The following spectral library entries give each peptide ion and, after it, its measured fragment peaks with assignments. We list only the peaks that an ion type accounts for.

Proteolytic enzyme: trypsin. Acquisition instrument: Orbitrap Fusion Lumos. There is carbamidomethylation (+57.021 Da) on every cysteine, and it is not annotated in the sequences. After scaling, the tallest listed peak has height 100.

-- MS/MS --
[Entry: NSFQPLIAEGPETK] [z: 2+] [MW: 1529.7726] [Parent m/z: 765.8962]
m/z (Th);Abundance;assignment
120.081;35;imm F
174.087;9;a(2)+
183.149;4;internal PL-CO
202.082;18;b(2)+
207.113;6;internal SF-CO
211.144;7;internal PL
235.107;5;internal SF
248.160;6;y(2)+
276.134;10;internal FQ
324.227;4;internal PLI
331.139;14;b(3)-H2O+
332.123;6;b(3)-NH3+
349.149;28;b(3)+
460.181;4;b(4)-NH3+
474.255;11;y(4)+
531.276;33;y(5)+
642.307;5;y(6)-H2O+
660.319;14;y(6)+
731.355;30;y(7)+
844.441;17;y(8)+
1036.565;7;y(10)-H2O+
1054.575;100;y(10)+
1182.637;5;y(11)+
Match probability: 0.99

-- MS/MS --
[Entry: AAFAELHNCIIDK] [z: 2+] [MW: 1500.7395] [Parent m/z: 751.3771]
m/z (Th);Abundance;assignment
115.086;16;a(2)+
120.081;95;imm F
129.102;22;y(1)-H2O+
130.086;19;y(1)-NH3+
143.081;16;b(2)+
147.113;37;y(1)+
191.118;15;internal AF-CO
219.113;22;internal AF
262.139;73;y(2)+
290.149;61;b(3)+
348.155;16;internal FAE
361.186;22;b(4)+
375.223;31;y(3)+
388.164;13;internal NCI
490.230;18;b(5)+
525.223;23;internal LHNC
648.338;19;y(5)+
740.370;22;b(7)+
762.379;48;y(6)+
854.414;15;b(8)+
899.439;100;y(7)+
986.453;19;a(9)+
1012.523;54;y(8)+
1014.442;39;b(9)+
1099.536;16;a(10)+
1123.555;12;y(9)-H2O+
1127.529;29;b(10)+
1141.566;40;y(9)+
1212.602;44;y(10)+
1240.608;13;b(11)+
1359.671;44;y(11)+
1430.708;12;y(12)+
Match probability: 0.99